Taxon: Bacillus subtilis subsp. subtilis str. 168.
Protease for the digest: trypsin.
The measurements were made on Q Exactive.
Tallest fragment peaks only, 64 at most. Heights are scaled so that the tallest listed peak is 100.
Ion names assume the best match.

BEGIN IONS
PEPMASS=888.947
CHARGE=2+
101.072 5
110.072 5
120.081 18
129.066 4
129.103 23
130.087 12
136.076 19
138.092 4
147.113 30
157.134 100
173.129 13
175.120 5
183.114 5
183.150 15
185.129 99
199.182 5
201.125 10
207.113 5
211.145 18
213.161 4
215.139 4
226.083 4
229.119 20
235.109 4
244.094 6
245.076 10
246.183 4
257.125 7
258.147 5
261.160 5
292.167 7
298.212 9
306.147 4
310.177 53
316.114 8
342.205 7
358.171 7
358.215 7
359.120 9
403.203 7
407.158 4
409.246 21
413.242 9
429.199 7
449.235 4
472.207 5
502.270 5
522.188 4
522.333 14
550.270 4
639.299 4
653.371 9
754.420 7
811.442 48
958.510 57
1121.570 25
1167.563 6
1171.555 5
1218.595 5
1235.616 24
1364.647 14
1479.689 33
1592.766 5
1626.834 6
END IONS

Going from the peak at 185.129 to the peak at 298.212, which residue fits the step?
Between the peaks lies a gap of 113.083, matching leucine or isoleucine (L/I), for which the residue mass is 113.084.

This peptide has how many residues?
It contains 15 residues.

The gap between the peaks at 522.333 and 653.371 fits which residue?
The residue matching the gap of 131.038 is methionine (M), residue mass 131.040.

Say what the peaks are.
120.08 immonium F
129.10 y1-H2O
130.09 y1-NH3
136.08 immonium Y
147.11 y1
157.13 a2
185.13 b2
201.13 internal-LD-CO
213.16 internal-LV
226.08 internal-EN-H2O
229.12 internal-LD
244.09 internal-EN
245.08 internal-DE
292.17 y2-H2O
298.21 b3
306.15 internal-FGT
310.18 y2
342.21 internal-LLD
359.12 internal-DEN
403.20 internal-GTML
407.16 internal-ENY
409.25 y3
413.24 b4
472.21 internal-LDEN
522.19 internal-DENY
522.33 y4
639.30 b6-NH3
653.37 y5
754.42 y6
811.44 y7
958.51 y8
1121.57 y9
1218.60 y10-NH3
1235.62 y10
1364.65 y11
1479.69 y12
1592.77 y13

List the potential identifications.
ALLDENYFGTMLVYK
Confidence: 0.99

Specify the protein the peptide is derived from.
Phosphate acetyltransferase (pta, P39646), residues 101 to 115.

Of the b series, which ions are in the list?
b2, b3 and b4.

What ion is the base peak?
The identity of the m/z 157.134 peak is a2: the first 2 residues (AL), charge 1+, minus CO.